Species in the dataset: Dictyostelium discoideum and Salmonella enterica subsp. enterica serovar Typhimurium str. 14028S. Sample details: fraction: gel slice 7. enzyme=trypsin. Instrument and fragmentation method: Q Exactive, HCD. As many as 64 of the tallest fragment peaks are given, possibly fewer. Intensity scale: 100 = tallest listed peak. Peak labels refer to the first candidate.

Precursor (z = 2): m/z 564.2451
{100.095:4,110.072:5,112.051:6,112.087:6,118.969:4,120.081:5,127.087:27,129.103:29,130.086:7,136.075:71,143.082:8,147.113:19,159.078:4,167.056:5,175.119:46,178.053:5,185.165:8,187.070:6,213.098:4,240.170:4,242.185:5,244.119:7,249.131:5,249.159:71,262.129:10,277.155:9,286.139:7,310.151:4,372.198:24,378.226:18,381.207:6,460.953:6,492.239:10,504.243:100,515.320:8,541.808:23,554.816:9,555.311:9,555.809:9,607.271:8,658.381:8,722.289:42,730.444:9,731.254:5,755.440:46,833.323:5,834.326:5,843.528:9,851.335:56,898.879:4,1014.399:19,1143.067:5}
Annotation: {"y1": 175.119, "y4": 492.239, "y5": 607.271, "y6": 722.289, "y7": 851.335, "y8": 1014.399, "b2": 277.155, "y7-H2O": 833.323, "a2": 249.159, "imm(R-NH3)": 112.087, "imm(Y)": 136.075}
Matches:
1. LYEDDTTN[Deamidated]R | 98%
Molecular formula: C46H70N12O21; Theoretical neutral mass: 1126.4778 Da; Error: -2.0 ppm; Share of listed intensity explained: 41%; Bonds covered: 6 of 8; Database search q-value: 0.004; Protein: Guanine nucleotide-binding protein alpha-1 subunit (gpaA, P16894); Protein positions: 236-244; Species: Dictyostelium discoideum; Order taken from the database: T6-N8